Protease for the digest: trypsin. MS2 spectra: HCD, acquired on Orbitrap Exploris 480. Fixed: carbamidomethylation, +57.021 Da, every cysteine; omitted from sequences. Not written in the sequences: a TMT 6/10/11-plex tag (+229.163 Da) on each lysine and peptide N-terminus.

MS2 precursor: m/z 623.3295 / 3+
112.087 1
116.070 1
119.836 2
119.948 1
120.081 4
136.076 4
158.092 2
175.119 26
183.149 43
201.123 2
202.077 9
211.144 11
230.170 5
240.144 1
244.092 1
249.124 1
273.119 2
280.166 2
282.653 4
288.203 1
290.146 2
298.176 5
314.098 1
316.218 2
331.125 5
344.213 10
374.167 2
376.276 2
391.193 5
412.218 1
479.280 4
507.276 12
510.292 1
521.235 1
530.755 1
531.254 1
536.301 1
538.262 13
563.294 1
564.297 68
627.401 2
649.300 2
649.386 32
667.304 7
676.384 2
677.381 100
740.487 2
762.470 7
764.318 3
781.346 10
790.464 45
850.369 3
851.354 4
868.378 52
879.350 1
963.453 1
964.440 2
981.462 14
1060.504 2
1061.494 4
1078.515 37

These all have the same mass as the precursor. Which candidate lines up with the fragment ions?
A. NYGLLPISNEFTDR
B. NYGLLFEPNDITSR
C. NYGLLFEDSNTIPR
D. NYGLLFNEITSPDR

Answer: A
The matched b and y ions number 14 for A, 7 for B, 7 for C and 8 for D.

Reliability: firm
Identified fragments: imm. R-17 = 112.087; imm. F = 120.081; imm. Y = 136.076; y1-17 = 158.092; y1 = 175.119; int(LP-28) = 183.149; int(IS) = 201.123; int(LP) = 211.144; intact tag = 230.170; int(NE) = 244.092; int(FT) = 249.124; y2-17 = 273.119; int(PIS-18) = 280.166; y2 = 290.146; int(PIS) = 298.176; a1 = 316.218; int(SNE) = 331.125; b1 = 344.213; y3-17 = 374.167; y3 = 391.193; int(PISN) = 412.218; a2 = 479.280; b2 = 507.276; y4-17 = 521.235; y9-18(2+) = 530.755; y9-18(2+) M+1 = 531.254; a3 = 536.301; y4 = 538.262; b3 = 564.297; y5-18 = 649.300; a4 = 649.386; y5 = 667.304; b4 = 677.381; a5 = 762.470; y6-17 = 764.318; y6 = 781.346; b5 = 790.464; y7-18 = 850.369; y7-17 = 851.354; y7 = 868.378; y8-18 = 963.453; y8-17 = 964.440; y8 = 981.462; y9-18 = 1060.504; y9-17 = 1061.494; y9 = 1078.515